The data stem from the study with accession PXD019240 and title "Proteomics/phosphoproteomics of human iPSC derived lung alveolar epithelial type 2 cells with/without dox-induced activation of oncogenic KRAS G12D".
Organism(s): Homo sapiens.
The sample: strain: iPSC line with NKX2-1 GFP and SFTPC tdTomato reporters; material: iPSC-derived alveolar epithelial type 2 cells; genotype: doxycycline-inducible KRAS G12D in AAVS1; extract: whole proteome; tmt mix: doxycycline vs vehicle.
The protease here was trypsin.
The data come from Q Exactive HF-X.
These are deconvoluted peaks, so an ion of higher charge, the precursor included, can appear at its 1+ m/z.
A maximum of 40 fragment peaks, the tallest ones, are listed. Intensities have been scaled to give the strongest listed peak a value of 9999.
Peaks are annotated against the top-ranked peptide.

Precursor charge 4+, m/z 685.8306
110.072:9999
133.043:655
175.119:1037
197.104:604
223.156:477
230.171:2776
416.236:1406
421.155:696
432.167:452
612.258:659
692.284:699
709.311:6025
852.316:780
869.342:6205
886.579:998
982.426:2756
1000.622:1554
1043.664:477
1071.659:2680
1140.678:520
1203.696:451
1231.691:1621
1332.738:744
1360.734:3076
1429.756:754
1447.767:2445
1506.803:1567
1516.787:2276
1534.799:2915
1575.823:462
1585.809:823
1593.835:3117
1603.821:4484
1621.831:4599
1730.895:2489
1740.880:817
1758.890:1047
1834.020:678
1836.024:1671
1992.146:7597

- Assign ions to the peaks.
  y1 175.119
y4 612.258
y5 709.311
y6 869.342
y7 982.426
b2 416.236
b4 886.579
b5 1000.622
b6 1071.659
b7 1231.691
b8 1360.734
b9 1447.767
b10 1534.799
b11 1621.831
b12 1758.890
y3-NH3 432.167
y5-NH3 692.284
y6-NH3 852.316
b9-H2O 1429.756
b10-H2O 1516.787
b11-H2O 1603.821
b12-H2O 1740.880
a6 1043.664
a7 1203.696
a8 1332.738
a10 1506.803
a11 1593.835
a12 1730.895
int. C[Carbamidomethyl]PY 421.155
immonium H 110.072
immonium C(cam) 133.043
whole tag 230.171

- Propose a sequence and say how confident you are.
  {"[TMT6plex]-ADLK[TMT6plex]NAC[Carbamidomethyl]ESSSHIC[Carbamidomethyl]PYC[Carbamidomethyl]NR": "99%"}